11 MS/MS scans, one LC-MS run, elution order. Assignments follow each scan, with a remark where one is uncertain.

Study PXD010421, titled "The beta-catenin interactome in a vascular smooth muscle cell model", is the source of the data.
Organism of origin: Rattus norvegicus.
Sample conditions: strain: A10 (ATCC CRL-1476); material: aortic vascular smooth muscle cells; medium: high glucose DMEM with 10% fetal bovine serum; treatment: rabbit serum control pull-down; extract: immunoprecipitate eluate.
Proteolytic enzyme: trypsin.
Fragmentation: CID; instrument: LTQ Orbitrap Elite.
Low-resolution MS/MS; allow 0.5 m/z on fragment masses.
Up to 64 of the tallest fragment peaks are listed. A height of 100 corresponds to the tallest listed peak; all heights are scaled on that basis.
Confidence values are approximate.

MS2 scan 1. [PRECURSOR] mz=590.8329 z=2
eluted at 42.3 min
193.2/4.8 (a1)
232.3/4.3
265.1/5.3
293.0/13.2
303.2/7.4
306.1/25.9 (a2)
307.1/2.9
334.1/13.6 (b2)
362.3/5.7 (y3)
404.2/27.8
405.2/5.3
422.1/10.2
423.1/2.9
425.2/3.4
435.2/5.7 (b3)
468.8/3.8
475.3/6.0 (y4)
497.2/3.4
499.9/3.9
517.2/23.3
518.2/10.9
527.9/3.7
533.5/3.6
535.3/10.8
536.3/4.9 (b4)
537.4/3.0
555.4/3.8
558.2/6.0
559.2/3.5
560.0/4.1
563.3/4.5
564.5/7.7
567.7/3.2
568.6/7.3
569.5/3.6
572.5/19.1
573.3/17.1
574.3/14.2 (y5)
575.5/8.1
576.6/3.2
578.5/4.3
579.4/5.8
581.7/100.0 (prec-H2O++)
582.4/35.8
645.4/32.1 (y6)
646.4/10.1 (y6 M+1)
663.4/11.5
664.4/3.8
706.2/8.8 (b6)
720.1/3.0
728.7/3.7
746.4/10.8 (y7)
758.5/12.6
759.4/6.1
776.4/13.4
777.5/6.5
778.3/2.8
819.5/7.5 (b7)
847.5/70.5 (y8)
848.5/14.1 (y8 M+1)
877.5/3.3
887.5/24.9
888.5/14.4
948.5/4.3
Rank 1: (cam)-YLTTAVITNK (70%)
Measured neutral mass: 1179.651 Da

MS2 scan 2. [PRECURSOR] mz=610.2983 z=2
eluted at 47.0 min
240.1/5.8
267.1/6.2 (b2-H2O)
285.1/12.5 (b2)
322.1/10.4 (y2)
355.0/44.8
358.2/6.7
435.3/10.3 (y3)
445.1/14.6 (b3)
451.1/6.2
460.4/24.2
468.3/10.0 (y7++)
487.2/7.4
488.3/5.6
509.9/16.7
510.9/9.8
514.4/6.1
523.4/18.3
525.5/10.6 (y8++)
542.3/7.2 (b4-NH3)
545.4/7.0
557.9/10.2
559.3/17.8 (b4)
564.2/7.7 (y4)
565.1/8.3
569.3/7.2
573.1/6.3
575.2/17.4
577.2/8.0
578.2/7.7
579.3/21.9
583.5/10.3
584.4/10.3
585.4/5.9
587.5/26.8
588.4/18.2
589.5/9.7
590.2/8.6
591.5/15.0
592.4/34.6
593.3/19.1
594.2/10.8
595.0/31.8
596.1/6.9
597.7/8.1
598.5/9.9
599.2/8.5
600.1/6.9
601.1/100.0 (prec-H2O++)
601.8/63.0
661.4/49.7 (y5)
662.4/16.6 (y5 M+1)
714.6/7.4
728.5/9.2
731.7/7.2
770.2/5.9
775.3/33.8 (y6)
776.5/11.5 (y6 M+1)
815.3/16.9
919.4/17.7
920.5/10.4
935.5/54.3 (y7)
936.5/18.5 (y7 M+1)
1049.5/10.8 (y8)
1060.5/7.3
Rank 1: (cam)-LNC(cam)NPELFR (85%)
Molecular formula: C52H82N16O16S; Protein's organism: Rattus norvegicus; Measured neutral mass: 1218.582 Da

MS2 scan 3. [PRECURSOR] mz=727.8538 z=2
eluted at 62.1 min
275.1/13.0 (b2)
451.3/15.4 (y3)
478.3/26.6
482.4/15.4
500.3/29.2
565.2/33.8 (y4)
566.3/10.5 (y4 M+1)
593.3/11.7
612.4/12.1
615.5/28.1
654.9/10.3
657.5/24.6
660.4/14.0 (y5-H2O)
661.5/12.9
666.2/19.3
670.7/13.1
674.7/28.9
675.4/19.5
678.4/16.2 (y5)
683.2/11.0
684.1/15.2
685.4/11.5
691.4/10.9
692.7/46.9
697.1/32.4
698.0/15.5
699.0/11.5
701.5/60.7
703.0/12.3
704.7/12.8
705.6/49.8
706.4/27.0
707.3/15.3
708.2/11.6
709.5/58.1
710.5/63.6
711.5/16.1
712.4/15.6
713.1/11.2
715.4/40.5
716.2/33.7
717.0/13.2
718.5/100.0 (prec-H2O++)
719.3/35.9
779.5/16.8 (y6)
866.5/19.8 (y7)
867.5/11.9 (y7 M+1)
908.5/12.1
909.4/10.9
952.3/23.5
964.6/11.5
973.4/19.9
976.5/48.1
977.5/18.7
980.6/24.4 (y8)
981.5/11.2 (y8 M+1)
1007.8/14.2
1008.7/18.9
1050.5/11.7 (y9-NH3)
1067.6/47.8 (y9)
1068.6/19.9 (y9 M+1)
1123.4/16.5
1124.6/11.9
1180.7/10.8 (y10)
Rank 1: (cam)-C(cam)GLSNSTLNYLR (65%)
Measured neutral mass: 1453.693 Da

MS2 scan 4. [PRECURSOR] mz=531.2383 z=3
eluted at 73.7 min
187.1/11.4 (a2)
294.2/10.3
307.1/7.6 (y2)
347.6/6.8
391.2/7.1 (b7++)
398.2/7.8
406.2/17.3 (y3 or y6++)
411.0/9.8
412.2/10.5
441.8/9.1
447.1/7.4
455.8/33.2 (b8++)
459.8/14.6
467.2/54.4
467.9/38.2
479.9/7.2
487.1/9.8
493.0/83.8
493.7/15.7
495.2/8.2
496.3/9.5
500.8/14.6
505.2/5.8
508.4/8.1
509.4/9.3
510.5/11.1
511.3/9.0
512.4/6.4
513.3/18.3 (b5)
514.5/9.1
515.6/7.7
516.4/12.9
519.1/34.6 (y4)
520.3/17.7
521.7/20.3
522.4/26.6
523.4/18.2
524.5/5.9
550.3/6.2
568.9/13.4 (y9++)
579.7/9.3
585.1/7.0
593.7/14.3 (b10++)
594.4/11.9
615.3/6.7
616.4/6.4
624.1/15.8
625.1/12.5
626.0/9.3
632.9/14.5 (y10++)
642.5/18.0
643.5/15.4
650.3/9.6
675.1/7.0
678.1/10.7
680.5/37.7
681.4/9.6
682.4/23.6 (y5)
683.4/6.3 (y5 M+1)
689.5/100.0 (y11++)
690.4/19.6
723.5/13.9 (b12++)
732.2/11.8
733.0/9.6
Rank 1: DVLQGTEEYLVC(cam)K plus a calcium ion in place of two protons (+37.947 Da), site not determined (90%)
Measured neutral mass: 1590.693 Da

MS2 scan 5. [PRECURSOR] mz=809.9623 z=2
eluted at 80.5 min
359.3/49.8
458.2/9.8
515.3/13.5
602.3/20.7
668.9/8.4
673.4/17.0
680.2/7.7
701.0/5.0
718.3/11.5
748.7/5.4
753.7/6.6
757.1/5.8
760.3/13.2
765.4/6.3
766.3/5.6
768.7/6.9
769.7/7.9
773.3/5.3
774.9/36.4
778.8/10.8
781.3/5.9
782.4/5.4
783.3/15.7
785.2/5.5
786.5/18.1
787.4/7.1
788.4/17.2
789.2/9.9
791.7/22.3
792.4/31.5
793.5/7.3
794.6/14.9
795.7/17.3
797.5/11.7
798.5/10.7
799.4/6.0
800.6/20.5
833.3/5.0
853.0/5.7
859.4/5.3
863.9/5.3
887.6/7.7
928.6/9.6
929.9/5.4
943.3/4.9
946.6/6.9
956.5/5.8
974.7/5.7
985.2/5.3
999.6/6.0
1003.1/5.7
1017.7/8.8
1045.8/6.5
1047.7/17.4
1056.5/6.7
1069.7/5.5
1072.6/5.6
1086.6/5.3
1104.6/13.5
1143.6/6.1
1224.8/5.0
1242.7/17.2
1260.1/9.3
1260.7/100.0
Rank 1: no confident match
Measured neutral mass: 1617.910 Da

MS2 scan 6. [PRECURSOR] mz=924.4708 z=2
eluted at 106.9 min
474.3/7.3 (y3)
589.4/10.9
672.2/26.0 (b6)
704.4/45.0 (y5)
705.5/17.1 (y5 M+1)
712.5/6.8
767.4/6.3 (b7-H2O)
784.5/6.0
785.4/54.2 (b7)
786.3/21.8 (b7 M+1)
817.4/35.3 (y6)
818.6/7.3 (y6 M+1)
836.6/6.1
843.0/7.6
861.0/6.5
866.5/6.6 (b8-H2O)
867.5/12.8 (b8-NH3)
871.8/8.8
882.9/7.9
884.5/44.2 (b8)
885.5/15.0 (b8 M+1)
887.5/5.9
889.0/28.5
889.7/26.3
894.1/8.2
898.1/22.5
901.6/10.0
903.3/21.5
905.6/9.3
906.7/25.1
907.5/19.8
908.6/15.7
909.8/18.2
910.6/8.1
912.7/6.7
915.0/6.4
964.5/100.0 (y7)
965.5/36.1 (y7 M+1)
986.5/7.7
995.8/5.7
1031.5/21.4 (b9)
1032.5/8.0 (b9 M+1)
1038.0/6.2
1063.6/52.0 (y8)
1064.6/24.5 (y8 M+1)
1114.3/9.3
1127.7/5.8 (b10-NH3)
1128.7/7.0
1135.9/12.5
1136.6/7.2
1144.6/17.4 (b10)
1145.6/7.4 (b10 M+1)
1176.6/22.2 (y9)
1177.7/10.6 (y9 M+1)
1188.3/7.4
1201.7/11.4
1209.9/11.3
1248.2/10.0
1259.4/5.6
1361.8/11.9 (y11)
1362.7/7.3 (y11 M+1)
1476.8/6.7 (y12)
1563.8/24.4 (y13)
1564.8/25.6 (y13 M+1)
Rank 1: (cam)-VQSDGQIVFIDDWIR (75%)
Measured neutral mass: 1846.927 Da

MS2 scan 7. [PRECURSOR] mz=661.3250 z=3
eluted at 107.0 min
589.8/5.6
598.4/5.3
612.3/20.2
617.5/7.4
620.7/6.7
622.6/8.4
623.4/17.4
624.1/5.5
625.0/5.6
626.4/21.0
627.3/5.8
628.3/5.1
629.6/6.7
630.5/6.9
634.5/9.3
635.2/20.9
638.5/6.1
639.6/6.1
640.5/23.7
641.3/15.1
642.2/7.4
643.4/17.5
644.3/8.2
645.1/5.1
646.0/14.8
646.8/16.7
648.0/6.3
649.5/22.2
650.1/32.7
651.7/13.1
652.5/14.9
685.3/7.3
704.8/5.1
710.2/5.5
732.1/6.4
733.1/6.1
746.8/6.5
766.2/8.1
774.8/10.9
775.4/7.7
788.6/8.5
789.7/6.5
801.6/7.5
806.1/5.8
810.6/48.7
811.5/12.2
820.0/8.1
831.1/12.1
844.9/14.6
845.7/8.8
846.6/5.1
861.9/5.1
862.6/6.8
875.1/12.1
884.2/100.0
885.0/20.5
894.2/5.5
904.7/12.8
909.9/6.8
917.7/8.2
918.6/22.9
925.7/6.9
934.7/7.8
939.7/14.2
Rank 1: none found
Measured neutral mass: 1980.953 Da

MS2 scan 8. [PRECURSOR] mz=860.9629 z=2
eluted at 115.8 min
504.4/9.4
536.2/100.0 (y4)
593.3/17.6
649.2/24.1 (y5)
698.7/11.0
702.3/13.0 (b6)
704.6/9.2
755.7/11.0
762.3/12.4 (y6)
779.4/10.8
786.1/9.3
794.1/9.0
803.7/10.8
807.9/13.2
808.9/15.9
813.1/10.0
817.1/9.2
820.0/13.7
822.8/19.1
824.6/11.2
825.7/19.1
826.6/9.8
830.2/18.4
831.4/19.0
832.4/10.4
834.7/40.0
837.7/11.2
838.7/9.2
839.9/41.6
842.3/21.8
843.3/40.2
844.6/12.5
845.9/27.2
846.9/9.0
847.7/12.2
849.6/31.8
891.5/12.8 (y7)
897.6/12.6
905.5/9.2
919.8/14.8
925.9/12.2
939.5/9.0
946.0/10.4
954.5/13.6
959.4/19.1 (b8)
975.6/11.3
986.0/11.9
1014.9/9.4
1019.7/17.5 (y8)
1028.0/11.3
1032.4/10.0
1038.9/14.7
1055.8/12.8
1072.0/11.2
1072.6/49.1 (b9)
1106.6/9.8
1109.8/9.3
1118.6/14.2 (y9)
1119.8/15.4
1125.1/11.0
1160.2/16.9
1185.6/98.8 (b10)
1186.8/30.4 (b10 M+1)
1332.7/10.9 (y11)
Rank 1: (cam)-LFADVVQELLPEYK (75%)
Measured neutral mass: 1719.911 Da

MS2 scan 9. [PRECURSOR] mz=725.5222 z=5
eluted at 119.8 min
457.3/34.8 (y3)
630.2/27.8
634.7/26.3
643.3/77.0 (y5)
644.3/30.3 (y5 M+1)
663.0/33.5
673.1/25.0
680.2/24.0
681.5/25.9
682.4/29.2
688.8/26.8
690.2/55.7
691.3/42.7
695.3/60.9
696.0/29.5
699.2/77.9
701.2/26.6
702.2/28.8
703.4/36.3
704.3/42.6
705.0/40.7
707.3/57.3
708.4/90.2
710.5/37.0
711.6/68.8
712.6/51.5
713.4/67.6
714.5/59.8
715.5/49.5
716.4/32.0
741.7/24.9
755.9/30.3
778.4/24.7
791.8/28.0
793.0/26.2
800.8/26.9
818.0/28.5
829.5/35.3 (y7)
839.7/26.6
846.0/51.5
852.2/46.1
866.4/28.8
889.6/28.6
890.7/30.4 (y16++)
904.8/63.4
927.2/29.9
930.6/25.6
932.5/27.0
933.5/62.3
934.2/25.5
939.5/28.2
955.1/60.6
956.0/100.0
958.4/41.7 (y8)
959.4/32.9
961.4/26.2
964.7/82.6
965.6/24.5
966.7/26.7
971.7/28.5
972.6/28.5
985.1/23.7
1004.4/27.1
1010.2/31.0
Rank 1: HDSEQDNSDNNTIFVQGLGENVTIESVADYFK, carrying a potassium ion in place of a proton (+37.956 Da) at an undetermined site (40%)
Measured neutral mass: 3622.575 Da

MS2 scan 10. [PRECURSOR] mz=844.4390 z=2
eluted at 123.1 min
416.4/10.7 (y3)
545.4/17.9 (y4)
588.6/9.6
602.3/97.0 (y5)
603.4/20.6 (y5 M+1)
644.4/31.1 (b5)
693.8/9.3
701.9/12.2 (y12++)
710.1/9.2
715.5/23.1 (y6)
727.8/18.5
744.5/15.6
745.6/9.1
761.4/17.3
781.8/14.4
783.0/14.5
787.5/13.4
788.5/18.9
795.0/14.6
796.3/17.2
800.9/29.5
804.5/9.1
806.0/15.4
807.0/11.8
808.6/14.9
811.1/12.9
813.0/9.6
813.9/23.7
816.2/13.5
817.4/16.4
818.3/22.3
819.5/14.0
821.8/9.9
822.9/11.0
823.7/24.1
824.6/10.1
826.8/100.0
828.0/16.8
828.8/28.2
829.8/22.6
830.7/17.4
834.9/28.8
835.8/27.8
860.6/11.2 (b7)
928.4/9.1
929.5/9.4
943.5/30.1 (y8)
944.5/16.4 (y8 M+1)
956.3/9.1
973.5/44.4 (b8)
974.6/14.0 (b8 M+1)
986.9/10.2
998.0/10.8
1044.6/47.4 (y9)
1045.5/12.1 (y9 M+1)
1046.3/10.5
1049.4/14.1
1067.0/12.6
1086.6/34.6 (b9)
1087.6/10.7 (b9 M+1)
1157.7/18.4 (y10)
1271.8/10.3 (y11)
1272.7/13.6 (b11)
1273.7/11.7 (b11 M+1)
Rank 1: (cam)-IDMNLTDLLGELQR (70%)
Measured neutral mass: 1686.863 Da

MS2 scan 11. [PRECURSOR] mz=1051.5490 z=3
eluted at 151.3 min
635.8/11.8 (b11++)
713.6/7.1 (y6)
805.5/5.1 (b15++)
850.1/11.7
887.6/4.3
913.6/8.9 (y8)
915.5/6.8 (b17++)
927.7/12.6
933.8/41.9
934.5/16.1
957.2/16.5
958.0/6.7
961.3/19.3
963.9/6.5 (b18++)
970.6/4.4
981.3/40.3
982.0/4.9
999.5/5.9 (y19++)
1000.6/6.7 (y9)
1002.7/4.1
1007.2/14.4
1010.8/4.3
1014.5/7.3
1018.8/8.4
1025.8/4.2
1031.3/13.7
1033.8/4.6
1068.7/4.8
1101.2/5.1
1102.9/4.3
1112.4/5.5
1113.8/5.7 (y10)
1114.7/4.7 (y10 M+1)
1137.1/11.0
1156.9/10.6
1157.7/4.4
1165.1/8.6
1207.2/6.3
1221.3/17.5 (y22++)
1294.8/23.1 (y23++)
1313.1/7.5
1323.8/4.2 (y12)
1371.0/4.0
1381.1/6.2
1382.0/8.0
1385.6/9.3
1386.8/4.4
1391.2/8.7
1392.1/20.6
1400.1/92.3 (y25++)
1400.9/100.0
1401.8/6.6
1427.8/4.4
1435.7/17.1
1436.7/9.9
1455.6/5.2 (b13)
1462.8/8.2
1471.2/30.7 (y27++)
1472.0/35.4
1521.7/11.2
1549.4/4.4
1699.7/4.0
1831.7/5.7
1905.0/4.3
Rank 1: LVAAPLFELYDNAPGYGPIISSLPQLLSR + a calcium ion in place of two protons (+37.947 Da) (site open) (40%)
Measured neutral mass: 3151.625 Da